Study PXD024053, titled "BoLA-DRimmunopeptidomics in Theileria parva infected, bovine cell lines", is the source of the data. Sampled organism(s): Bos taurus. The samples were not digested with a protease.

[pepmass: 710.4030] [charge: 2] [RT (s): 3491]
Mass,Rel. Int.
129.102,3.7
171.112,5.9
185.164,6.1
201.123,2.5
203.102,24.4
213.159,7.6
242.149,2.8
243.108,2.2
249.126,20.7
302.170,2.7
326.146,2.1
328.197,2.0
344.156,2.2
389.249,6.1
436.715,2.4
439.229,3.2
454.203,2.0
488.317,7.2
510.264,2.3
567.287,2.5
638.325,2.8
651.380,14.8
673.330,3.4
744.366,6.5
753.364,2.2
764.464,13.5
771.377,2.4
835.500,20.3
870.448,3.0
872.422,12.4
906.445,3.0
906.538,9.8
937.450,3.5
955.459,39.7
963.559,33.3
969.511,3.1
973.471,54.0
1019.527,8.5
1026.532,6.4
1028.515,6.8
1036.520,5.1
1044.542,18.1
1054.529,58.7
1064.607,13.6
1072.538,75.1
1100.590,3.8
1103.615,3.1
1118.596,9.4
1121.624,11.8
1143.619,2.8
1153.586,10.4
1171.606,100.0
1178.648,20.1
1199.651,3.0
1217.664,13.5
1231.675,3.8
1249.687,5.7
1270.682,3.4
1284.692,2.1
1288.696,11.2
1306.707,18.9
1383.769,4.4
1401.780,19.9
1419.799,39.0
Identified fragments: y3 = 389.25 | y4 = 488.32 | y5 = 651.38 | y6 = 764.46 | y7 = 835.50 | y8 = 906.54 | y9 = 963.56 | y10 = 1064.61 | y11 = 1121.62 | y12 = 1178.65 | y13 = 1249.69 | y14 = 1306.71 | b2 = 171.11 | b3 = 242.15 | b14 = 1288.70 | y11-H2O = 1103.62 | y13-H2O = 1231.68 | b6-H2O = 439.23 | b8-H2O = 567.29 | b9-H2O = 638.33 | b14-H2O = 1270.68 | precursor = 1419.80 | internal GAGG = 243.11
Suggested sequence: IGAGGTGAALYVTRL
Assignment confidence: near certain
Alternative assignments: none close
Modified residues: none
Formula: C63H106N18O19
Monoisotopic mass: 1418.7882 Da
Mass error: +2.3 ppm
Matched intensity: 31%
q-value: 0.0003
From protein: Cytochrome c oxidase subunit NDUFA4 (NDUFA4, Q01321)
Protein positions: 22-36
Order taken from the database: T13-R14